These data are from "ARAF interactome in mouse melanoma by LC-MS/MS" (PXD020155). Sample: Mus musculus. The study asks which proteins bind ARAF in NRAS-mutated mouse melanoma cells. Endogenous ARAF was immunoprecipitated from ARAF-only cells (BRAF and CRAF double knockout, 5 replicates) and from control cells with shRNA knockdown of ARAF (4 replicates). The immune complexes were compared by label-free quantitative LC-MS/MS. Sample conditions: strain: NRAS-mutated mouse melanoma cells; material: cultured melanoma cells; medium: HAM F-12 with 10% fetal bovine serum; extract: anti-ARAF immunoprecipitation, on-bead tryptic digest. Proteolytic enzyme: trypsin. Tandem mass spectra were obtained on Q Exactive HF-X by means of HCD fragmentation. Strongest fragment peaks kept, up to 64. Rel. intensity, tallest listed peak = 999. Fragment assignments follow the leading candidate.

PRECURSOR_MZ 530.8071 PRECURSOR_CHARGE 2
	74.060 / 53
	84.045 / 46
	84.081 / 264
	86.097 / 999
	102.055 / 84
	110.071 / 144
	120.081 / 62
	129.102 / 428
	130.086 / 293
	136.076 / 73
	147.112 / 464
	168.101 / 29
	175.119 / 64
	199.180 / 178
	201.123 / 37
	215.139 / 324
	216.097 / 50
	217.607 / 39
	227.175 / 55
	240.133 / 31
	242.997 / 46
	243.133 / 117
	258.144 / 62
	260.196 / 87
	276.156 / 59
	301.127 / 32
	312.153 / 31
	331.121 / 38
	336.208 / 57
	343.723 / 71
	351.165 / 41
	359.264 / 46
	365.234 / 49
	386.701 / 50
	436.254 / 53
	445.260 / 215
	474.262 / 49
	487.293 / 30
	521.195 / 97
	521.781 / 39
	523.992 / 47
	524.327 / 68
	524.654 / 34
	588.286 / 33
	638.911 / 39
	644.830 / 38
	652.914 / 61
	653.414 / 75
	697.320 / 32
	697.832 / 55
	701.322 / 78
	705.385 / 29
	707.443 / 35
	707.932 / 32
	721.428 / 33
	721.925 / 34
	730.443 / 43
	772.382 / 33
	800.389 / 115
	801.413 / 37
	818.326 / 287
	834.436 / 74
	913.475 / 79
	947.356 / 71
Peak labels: 86.097 = imm L/I | 147.112 = y1 | 129.102 = y1-H2O | 130.086 = y1-NH3 | 84.081 = imm K-NH3 | 199.180 = a2 | 260.196 = y2 | 102.055 = imm E | 834.436 = y7 | 227.175 = b2 | 474.262 = y8^2+ | 84.045 = imm E-H2O | 801.413 = b7 | 705.385 = y6
First choice: IIEKDAMIK, probability 98%
Precursor error: -0.2 ppm | Intensity explained: 48% | Cleavages seen: 5 of 8
Looks chimeric with: TNDVRDVIK, 2+, precursor 530.29. Ions: 216.097 = b2 | 331.121 = b3 | 359.264 = y3 | 701.322 = b6 | 800.389 = b7 | 913.475 = b8